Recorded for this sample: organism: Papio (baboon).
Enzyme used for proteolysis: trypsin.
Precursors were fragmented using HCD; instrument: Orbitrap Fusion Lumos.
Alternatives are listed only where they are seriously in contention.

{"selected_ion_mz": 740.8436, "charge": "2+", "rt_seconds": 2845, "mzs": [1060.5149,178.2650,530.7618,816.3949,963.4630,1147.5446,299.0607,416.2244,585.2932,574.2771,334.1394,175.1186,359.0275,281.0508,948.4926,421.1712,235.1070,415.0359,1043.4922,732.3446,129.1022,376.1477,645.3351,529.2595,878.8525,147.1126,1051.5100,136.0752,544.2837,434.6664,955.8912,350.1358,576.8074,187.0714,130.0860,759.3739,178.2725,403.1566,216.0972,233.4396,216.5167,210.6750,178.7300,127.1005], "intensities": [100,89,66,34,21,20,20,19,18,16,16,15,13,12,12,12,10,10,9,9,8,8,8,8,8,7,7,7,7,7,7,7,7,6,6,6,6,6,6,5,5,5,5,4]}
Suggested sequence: ADFSPFGNTQGPSR (prob. 0.99)
PTMs: none
Calculated monoisotopic mass: 1479.6743 Da
Explained intensity: 57%
Bonds covered: 10 of 13
Residues the ladder does not order: A1-D2, G11-S13
Fragment ions:
1060.5149  y10
530.7618  y10 2+
816.3949  y8
963.4630  y9
1147.5446  y11
416.2244  y4
574.2771  y11 2+
334.1394  b3
175.1186  y1
421.1712  b4
235.1070  int FS
1043.4922  y10-NH3
645.3351  y6
544.2837  y5
350.1358  int DFS
187.0714  b2
759.3739  y7
403.1566  b4-H2O
216.0972  int NT